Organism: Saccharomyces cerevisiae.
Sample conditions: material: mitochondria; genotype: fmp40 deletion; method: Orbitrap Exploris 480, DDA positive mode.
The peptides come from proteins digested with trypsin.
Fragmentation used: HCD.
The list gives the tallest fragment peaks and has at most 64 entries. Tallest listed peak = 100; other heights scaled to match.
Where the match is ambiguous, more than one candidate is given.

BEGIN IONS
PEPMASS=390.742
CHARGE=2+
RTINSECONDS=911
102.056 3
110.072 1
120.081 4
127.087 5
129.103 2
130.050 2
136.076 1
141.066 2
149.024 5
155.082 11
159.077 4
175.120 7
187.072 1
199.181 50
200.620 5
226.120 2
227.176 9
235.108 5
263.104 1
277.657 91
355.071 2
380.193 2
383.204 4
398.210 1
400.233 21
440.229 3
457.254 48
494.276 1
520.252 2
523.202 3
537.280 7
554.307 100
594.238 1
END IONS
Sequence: LLPGPQR
ID confidence: 98%
Modified residues: none; Bonds covered: 4 of 6; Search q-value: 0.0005
Identified fragments: y1 (175.120); y3 (400.233); y4 (457.254); y5 (554.307); y5(2+) (277.657); b2 (227.176); y3-17 (383.204); y4-17 (440.229); y5-17 (537.280); a2 (199.181); int PG-28 (127.087); int PG (155.082); int PQ (226.120); int PGPQ (380.193)